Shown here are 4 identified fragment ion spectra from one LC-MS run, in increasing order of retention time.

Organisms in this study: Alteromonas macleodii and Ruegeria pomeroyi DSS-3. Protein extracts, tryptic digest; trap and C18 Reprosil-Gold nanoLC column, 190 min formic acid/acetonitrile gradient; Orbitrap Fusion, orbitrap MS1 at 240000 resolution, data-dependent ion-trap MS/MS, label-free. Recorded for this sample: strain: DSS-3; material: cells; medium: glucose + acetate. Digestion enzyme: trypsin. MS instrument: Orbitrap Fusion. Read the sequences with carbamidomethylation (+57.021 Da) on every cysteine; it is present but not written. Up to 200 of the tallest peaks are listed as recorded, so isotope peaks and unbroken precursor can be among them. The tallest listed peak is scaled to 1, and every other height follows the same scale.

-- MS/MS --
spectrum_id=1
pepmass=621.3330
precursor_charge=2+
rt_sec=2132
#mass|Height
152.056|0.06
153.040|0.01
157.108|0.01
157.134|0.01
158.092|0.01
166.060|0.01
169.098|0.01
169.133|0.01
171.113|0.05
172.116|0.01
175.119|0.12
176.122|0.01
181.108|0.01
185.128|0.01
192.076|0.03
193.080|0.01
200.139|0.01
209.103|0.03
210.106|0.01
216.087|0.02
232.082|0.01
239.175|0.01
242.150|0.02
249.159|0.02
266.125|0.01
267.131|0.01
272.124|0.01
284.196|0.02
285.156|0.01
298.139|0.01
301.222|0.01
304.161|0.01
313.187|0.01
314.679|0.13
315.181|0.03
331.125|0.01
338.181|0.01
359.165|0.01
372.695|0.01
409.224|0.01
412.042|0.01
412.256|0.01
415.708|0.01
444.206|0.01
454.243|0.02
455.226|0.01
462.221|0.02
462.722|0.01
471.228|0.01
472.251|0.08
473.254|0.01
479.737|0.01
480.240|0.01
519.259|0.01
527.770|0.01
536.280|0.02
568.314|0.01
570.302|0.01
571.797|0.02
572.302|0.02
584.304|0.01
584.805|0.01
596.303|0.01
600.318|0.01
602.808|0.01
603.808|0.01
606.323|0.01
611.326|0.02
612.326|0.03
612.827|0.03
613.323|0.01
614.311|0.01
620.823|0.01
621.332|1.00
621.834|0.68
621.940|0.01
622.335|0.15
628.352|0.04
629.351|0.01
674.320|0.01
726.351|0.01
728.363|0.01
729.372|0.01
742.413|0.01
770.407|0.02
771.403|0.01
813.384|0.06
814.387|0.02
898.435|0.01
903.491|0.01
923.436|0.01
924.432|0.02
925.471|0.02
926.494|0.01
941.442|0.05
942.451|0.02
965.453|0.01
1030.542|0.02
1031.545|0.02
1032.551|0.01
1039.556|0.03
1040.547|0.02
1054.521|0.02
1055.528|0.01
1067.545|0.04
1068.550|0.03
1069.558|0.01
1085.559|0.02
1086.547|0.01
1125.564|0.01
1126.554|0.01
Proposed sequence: VAIQSDRPAER
Confidence: confident, 99%
Share of listed intensity explained: 85%
Protein's organism: Ruegeria pomeroyi
Peak assignments: 175.119 (y1); 304.161 (y2); 472.251 (y4); 628.352 (y5); 314.679 (y5²⁺); 415.708 (y7²⁺); 479.737 (y8²⁺); 536.280 (y9²⁺); 571.797 (y10²⁺); 171.113 (b2); 284.196 (b3); 412.256 (b4); 614.311 (b6); 770.407 (b7); 1067.545 (b10); 157.108 (y1-H2O); 158.092 (y1-NH3); 454.243 (y4-H2O); 455.226 (y4-NH3); 611.326 (y5-NH3); 726.351 (y6-NH3); 813.384 (y7-NH3); 941.442 (y8-NH3); 471.228 (y8-NH3²⁺); 1054.521 (y9-NH3); 527.770 (y9-NH3²⁺); 1125.564 (y10-NH3); 596.303 (b6-H2O); 1039.556 (a10); 612.326 (p-H2O²⁺); 621.332 (p²⁺); 157.134 (int. AI-CO); 169.098 (int. PA); 185.128 (int. AI); 242.150 (int. IQ); 298.139 (int. PAE); 313.187 (int. AIQ); 331.125 (int. QSD); 359.165 (int. SDR); 444.206 (int. IQSD); 172.116 (b2 13C); 176.122 (y1 13C); 315.181 (y5²⁺ 13C); 473.254 (y4 13C); 480.240 (y8²⁺ 13C); 572.302 (y10²⁺ 13C); 612.827 (p-H2O²⁺ 13C); 613.323 (p-H2O²⁺ 13C2); 621.834 (p²⁺ 13C); 622.335 (p²⁺ 13C2); 629.351 (y5 13C); 814.387 (y7-NH3 13C); 942.451 (y8-NH3 13C); 1055.528 (y9-NH3 13C); 1068.550 (b10 13C); 1069.558 (b10 13C2)

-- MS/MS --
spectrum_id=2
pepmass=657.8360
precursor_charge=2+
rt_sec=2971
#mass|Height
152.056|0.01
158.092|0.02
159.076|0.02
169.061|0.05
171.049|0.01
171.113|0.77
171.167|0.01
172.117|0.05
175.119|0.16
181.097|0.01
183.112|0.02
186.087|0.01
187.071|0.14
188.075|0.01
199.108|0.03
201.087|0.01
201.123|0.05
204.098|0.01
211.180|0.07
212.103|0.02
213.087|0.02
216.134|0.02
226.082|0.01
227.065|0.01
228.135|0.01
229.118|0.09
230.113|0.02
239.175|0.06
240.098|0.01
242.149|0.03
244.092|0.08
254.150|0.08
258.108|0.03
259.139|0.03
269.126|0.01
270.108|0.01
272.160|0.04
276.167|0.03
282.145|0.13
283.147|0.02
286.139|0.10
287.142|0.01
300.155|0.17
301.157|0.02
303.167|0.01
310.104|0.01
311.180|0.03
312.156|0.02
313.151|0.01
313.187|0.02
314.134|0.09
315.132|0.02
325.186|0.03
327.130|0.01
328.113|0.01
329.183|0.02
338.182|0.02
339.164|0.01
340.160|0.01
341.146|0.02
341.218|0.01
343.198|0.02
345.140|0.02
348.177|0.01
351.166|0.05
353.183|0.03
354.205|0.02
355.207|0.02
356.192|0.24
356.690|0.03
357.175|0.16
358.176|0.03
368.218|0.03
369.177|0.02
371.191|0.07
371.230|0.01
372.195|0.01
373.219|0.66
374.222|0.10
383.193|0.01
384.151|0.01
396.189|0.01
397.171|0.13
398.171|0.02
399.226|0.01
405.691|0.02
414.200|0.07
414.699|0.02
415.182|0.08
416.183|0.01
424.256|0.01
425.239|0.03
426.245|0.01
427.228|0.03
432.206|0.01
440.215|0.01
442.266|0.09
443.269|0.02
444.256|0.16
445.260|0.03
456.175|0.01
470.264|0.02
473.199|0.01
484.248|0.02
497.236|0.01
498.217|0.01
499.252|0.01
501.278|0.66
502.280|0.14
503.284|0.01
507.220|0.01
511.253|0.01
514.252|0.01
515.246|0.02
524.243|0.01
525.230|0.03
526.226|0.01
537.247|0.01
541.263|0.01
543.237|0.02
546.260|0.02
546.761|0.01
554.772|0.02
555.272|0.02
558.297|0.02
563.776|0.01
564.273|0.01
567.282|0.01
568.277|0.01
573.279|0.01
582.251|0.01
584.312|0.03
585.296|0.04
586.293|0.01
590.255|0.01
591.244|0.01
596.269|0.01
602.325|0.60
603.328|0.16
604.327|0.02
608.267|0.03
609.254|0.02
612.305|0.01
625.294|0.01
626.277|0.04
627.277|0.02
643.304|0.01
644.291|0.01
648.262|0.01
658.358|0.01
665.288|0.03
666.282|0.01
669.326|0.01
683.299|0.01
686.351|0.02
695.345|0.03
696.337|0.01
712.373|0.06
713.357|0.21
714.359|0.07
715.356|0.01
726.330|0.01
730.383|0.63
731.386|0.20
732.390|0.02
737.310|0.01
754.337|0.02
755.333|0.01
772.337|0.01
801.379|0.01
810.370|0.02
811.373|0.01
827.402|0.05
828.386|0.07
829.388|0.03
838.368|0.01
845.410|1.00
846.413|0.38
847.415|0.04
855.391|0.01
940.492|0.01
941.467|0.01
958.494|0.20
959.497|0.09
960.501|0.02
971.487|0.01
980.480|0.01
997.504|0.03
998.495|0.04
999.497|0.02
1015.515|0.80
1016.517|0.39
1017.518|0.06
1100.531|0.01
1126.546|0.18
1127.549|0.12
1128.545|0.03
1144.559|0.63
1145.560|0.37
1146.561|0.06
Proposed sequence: AVEGLDQTGAPTR
Confidence: confident, 99%
Share of listed intensity explained: 82%
Protein's organism: Ruegeria pomeroyi
Peak assignments: 175.119 (y1); 276.167 (y2); 373.219 (y3); 444.256 (y4); 501.278 (y5); 602.325 (y6); 730.383 (y7); 845.410 (y8); 958.494 (y9); 1015.515 (y10); 1144.559 (y11); 171.113 (b2); 300.155 (b3); 357.175 (b4); 470.264 (b5); 158.092 (y1-NH3); 259.139 (y2-NH3); 355.207 (y3-H2O); 356.192 (y3-NH3); 426.245 (y4-H2O); 427.228 (y4-NH3); 484.248 (y5-NH3); 584.312 (y6-H2O); 712.373 (y7-H2O); 827.402 (y8-H2O); 828.386 (y8-NH3); 414.200 (y8-H2O²⁺); 940.492 (y9-H2O); 941.467 (y9-NH3); 997.504 (y10-H2O); 998.495 (y10-NH3); 499.252 (y10-H2O²⁺); 1126.546 (y11-H2O); 563.776 (y11-H2O²⁺); 282.145 (b3-H2O); 339.164 (b4-H2O); 567.282 (b6-H2O); 272.160 (a3); 329.183 (a4); 442.266 (a5); 159.076 (int. TG); 169.061 (int. EG-H2O); 181.097 (int. PT-H2O); 187.071 (int. EG); 199.108 (int. PT); 201.123 (int. VE-CO); 212.103 (int. QT-H2O); 229.118 (int. VE); 230.113 (int. QT); 244.092 (int. DQ); 286.139 (int. VEG); 327.130 (int. DQT-H2O); 345.140 (int. DQT); 399.226 (int. VEGL); 415.182 (int. EGLD); 172.117 (b2 13C); 188.075 (int. EG 13C); 283.147 (b3-H2O 13C); 287.142 (int. VEG 13C); 301.157 (b3 13C); 358.176 (b4 13C); 374.222 (y3 13C); 414.699 (y8-H2O²⁺ 13C); 416.183 (int. EGLD 13C); 443.269 (a5 13C); 445.260 (y4 13C); 502.280 (y5 13C); 503.284 (y5 13C2); 603.328 (y6 13C); 604.327 (y6 13C2); 731.386 (y7 13C); 732.390 (y7 13C2); 829.388 (y8-NH3 13C); 846.413 (y8 13C); 847.415 (y8 13C2); 959.497 (y9 13C); 960.501 (y9 13C2); 999.497 (y10-NH3 13C); 1016.517 (y10 13C); 1017.518 (y10 13C2); 1127.549 (y11-H2O 13C); 1128.545 (y11-H2O 13C2); 1145.560 (y11 13C); 1146.561 (y11 13C2)

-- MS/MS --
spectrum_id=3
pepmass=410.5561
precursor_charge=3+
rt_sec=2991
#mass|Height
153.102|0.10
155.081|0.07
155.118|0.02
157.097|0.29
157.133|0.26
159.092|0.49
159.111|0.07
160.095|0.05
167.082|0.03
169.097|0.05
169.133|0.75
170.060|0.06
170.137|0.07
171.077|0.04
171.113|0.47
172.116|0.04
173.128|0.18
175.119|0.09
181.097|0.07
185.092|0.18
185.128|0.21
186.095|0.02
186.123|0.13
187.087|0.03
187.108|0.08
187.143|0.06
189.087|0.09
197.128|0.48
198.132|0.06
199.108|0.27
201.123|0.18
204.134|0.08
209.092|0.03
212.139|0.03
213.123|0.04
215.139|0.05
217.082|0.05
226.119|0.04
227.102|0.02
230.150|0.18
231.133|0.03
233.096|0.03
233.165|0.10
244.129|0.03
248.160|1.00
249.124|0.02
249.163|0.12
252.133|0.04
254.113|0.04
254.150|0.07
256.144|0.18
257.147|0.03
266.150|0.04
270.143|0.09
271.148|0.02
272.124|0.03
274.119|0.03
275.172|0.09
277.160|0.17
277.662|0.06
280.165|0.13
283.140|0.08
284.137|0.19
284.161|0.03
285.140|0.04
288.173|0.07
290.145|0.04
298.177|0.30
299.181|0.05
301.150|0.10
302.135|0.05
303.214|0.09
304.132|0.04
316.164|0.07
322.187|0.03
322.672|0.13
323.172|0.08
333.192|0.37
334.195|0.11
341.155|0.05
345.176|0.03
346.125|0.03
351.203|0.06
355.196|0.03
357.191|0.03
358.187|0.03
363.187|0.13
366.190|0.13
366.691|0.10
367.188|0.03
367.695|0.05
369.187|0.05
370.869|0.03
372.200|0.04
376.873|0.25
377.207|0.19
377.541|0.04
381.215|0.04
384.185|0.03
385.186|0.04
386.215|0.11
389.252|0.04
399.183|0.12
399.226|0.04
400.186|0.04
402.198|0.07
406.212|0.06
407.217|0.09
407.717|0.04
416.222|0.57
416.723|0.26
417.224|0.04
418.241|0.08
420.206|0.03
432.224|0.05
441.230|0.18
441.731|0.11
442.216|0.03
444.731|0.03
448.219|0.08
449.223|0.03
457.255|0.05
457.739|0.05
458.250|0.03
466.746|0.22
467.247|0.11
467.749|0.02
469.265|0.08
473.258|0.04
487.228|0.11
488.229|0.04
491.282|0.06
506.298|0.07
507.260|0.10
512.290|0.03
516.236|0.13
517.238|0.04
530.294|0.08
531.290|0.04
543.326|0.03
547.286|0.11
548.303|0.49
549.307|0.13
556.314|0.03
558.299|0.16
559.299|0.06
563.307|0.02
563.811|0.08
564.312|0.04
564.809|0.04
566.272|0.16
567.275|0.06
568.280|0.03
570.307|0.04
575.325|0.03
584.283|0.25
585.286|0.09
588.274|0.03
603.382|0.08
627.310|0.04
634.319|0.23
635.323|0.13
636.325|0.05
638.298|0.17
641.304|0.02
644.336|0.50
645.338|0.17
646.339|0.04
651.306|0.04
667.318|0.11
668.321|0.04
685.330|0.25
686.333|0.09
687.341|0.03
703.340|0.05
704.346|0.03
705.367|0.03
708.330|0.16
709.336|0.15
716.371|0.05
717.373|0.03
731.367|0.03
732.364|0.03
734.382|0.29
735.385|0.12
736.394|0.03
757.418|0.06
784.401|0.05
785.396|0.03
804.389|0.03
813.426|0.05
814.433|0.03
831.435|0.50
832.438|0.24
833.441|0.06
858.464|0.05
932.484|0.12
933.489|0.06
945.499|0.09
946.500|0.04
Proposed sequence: TPVTPWGKDTK
Confidence: confident, 99%
Share of listed intensity explained: 42%
Protein's organism: Ruegeria pomeroyi
Peak assignments: 248.160 (y2); 363.187 (y3); 491.282 (y4); 548.303 (y5); 734.382 (y6); 831.435 (y7); 416.222 (y7²⁺); 932.484 (y8); 466.746 (y8²⁺); 376.873 (y10³⁺); 199.108 (b2); 298.177 (b3); 399.226 (b4); 230.150 (y2-H2O); 231.133 (y2-NH3); 345.176 (y3-H2O); 530.294 (y5-H2O); 716.371 (y6-H2O); 813.426 (y7-H2O); 407.217 (y7-H2O²⁺); 457.739 (y8-H2O²⁺); 181.097 (b2-H2O); 280.165 (b3-H2O); 381.215 (b4-H2O); 171.113 (a2); 301.150 (int. GKD); 372.200 (int. WGK); 385.186 (int. TPW); 402.198 (int. GKDT); 487.228 (int. WGKD); 584.283 (int. PWGKD); 685.330 (int. PWGKDT); 159.092 (imm(W)); 160.095 (imm(W) 13C); 172.116 (a2 13C); 249.163 (y2 13C); 299.181 (b3 13C); 377.207 (y10³⁺ 13C); 377.541 (y10³⁺ 13C2); 407.717 (y7-H2O²⁺ 13C); 416.723 (y7²⁺ 13C); 417.224 (y7²⁺ 13C2); 467.247 (y8²⁺ 13C); 467.749 (y8²⁺ 13C2); 488.229 (int. WGKD 13C); 549.307 (y5 13C); 585.286 (int. PWGKD 13C); 686.333 (int. PWGKDT 13C); 687.341 (int. PWGKDT 13C2); 717.373 (y6-H2O 13C); 735.385 (y6 13C); 736.394 (y6 13C2); 814.433 (y7-H2O 13C); 832.438 (y7 13C); 833.441 (y7 13C2); 933.489 (y8 13C)

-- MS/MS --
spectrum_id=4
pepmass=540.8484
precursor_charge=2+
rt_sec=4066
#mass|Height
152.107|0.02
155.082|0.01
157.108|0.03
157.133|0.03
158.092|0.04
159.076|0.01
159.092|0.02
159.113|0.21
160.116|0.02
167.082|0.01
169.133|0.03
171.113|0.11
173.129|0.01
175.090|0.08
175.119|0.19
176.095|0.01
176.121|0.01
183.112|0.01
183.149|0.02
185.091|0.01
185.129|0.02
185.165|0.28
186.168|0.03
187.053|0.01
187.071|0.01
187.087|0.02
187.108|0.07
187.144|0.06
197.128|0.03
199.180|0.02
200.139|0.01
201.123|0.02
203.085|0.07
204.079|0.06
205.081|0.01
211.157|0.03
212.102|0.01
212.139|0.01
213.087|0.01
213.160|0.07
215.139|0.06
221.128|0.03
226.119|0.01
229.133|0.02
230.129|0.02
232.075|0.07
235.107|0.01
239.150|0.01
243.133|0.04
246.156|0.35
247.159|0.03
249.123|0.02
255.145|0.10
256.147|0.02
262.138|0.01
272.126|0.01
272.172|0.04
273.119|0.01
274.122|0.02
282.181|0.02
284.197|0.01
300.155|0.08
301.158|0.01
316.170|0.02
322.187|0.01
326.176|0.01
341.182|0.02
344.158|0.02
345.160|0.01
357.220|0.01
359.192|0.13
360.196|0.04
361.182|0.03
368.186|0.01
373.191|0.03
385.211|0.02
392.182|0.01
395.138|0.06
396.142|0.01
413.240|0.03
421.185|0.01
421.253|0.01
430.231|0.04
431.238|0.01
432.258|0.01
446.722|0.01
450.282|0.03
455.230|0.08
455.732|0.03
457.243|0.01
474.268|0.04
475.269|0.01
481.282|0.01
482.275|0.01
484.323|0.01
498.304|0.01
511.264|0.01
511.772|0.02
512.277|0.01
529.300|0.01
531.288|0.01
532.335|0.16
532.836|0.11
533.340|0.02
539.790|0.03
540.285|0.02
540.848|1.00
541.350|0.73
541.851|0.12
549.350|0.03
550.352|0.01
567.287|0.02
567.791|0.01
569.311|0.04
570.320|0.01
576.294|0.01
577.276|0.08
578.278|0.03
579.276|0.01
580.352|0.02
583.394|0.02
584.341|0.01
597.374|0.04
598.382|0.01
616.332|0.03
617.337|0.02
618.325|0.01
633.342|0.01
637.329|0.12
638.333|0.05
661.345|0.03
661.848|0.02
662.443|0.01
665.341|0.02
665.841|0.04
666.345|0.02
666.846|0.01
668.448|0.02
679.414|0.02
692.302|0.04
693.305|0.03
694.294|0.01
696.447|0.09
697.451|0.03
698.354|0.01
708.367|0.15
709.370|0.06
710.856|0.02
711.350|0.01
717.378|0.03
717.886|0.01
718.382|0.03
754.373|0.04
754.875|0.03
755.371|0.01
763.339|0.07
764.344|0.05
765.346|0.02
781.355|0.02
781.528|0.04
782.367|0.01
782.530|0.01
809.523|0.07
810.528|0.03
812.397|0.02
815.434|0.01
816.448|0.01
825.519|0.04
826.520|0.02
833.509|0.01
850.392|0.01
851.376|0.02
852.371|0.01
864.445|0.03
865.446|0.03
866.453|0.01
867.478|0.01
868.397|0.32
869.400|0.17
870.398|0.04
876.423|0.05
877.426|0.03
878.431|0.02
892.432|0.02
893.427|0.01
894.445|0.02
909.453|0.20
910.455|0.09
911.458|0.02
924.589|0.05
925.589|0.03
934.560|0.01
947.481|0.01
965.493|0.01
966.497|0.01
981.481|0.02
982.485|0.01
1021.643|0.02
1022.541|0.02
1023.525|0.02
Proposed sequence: RVEIVVIPR
Confidence: confident, 99%
Share of listed intensity explained: 35%
Protein's organism: Ruegeria pomeroyi
Peak assignments: 175.119 (y1); 272.172 (y2); 484.323 (y4); 583.394 (y5); 825.519 (y7); 924.589 (y8); 498.304 (b4); 597.374 (b5); 696.447 (b6); 809.523 (b7); 157.108 (y1-H2O); 158.092 (y1-NH3); 255.145 (y2-NH3); 239.150 (b2-NH3); 481.282 (b4-NH3); 580.352 (b5-NH3); 679.414 (b6-NH3); 357.220 (a3); 668.448 (a6); 781.528 (a7); 532.335 (p-NH3²⁺); 540.848 (p²⁺); 176.121 (y1 13C); 256.147 (y2-NH3 13C); 532.836 (p-NH3²⁺ 13C); 533.340 (p-NH3²⁺ 13C2); 541.350 (p²⁺ 13C); 541.851 (p²⁺ 13C2); 598.382 (b5 13C); 697.451 (b6 13C); 782.530 (a7 13C); 810.528 (b7 13C); 826.520 (y7 13C); 925.589 (y8 13C)
Probably co-isolated: VICAYLDAR (2+), giving 213.160 (b2); 246.156 (y2); 361.182 (y3); 373.191 (b3); 474.268 (y4); 637.329 (y5); 708.367 (y6); 868.397 (y7); 981.481 (y8)